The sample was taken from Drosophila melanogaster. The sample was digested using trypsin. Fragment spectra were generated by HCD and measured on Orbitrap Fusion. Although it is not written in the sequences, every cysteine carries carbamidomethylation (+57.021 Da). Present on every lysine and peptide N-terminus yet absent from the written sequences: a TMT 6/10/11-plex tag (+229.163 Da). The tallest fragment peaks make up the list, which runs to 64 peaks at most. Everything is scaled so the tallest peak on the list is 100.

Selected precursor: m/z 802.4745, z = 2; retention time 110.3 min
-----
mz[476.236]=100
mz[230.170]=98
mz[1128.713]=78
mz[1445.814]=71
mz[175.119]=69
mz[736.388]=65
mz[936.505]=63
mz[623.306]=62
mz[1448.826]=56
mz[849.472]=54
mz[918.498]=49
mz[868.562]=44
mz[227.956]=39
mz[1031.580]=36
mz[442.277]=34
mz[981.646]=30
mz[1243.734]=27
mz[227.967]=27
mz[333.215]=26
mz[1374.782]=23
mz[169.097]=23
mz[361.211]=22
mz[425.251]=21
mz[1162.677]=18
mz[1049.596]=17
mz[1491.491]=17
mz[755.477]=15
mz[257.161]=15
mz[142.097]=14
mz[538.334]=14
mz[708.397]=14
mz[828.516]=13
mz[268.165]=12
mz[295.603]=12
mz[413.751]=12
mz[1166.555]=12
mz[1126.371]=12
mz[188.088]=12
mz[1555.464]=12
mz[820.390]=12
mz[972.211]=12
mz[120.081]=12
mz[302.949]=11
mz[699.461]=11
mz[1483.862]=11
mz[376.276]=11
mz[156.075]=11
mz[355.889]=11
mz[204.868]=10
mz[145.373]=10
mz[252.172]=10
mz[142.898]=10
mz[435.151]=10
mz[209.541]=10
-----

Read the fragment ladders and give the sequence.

The precursor's neutral mass is 1602.934 Da, given m/z 802.4745 and charge 2+.

y series, reading in from the C-terminus, initial value water plus a proton (19.018):
y1 175.119: +156.101 = R
y? 442.277: +267.158 = a stretch that the mass alone does not identify
y? 755.477: +313.200 = a stretch that the mass alone does not identify
y? 868.562: +113.085 = L/I
y? 981.646: +113.084 = L/I
y? 1128.713: +147.067 = F
y? 1243.734: +115.021 = D
The gap from the last y ion to the whole peptide (MH+) is 360.21, which corresponds to M with the terminal +229.16

b-ion ladder, read starting at the N-terminus, from a single proton (1.007):
b1 361.211: +360.204 = M with the terminal +229.16
b2 476.236: +115.025 = D
b3 623.306: +147.070 = F
b4 736.388: +113.082 = L/I
b5 849.472: +113.084 = L/I
b6 936.505: +87.033 = S
b7 1049.596: +113.091 = L/I
b8 1162.677: +113.081 = L/I

Together the steps give MDFLLSLL[gap 267.158]R, with each open stretch written as its mass. L stands for leucine or isoleucine, which have the same mass.

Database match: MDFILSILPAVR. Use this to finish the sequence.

267.158 Da is PAV, whose residues add up to 267.158.
The whole peptide comes to 1602.937 Da, against 1602.934 measured.

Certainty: confident, 99%
Peak annotations:
120.08 → immonium F
169.10 → int(PA)
175.12 → y1
230.17 → tag ion
257.16 → y2-NH3
268.17 → int(PAV)
333.22 → a1
361.21 → b1
425.25 → y4-NH3
442.28 → y4
476.24 → b2
538.33 → y5-NH3
623.31 → b3
708.40 → a4
736.39 → b4
755.48 → y7
849.47 → b5
868.56 → y8
918.50 → b6-H2O
936.51 → b6
981.65 → y9
1031.58 → b7-H2O
1049.60 → b7
1128.71 → y10
1162.68 → b8
1243.73 → y11